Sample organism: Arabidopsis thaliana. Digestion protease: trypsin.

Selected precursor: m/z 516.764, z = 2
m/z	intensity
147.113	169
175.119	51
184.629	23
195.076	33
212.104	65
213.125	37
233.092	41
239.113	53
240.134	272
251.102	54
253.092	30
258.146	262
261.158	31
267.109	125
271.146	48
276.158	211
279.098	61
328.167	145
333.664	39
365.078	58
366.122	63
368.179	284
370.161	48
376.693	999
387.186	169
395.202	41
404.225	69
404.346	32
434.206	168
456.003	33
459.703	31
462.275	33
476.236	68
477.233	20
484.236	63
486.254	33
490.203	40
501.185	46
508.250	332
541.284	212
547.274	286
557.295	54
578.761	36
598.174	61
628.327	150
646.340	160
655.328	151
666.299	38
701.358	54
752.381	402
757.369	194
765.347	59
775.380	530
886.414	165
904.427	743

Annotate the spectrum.
147.11: y1+
276.16: y2+
476.24: y4+
547.27: y5+
646.34: y6+
775.38: y7+
904.43: y8+
258.15: b2+
387.19: b3+
486.25: b4+
557.30: b5+
628.33: b6+
757.37: b7+
886.41: b8+
240.13: b2-H2O+
370.16: b3-NH3+
508.25: parent-NH3++

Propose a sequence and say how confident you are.
KEEVAAEEK
How sure: near certain
Alternatives: none close

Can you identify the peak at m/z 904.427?
The peak at m/z 904.427 is the ion y8+, which here means the last 8 residues (EEVAAEEK), charge 1+.